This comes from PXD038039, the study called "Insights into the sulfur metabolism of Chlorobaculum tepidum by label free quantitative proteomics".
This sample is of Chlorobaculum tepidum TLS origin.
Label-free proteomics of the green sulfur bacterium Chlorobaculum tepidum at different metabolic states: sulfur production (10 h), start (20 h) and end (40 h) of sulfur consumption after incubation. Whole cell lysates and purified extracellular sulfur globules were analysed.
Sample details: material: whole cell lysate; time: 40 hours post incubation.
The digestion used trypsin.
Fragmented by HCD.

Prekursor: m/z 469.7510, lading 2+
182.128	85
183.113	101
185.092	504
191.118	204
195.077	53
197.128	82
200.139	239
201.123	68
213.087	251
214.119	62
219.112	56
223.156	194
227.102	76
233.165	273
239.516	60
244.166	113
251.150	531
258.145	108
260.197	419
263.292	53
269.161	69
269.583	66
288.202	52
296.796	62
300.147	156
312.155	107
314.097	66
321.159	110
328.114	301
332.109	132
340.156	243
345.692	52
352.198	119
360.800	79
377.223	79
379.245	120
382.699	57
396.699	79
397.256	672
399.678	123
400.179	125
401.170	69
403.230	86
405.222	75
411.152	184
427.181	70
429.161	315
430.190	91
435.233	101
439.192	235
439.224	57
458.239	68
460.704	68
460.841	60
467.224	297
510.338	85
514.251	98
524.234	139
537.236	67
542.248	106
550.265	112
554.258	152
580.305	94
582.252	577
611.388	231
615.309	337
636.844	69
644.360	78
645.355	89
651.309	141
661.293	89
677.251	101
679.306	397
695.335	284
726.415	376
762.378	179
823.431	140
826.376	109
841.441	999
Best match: PDDTIHLK [99%]
PTMs: none
Molecular formula: C41H67N11O14
Theoretical neutral mass: 937.4869 Da
Matched intensity: 55%
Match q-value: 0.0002
Protein's organism: Chlorobaculum tepidum
Precursor neutral mass: 937.487 Da
Stretches of unproven order: none
Peak annotations: 185.092 a2 | 195.077 b2-H2O | 213.087 b2 | 223.156 IH-CO internal | 251.150 IH internal | 260.197 y2 | 314.097 DDT-H2O internal | 328.114 b3 | 332.109 DDT internal | 340.156 b6++ | 352.198 TIH internal | 379.245 y3-H2O | 396.699 b7++ | 397.256 y3 | 411.152 b4-H2O | 429.161 b4 | 467.224 DTIH internal | 510.338 y4 | 514.251 a5 | 524.234 b5-H2O | 542.248 b5 | 611.388 y5 | 651.309 a6 | 661.293 b6-H2O | 679.306 b6 | 726.415 y6 | 823.431 y7-H2O | 841.441 y7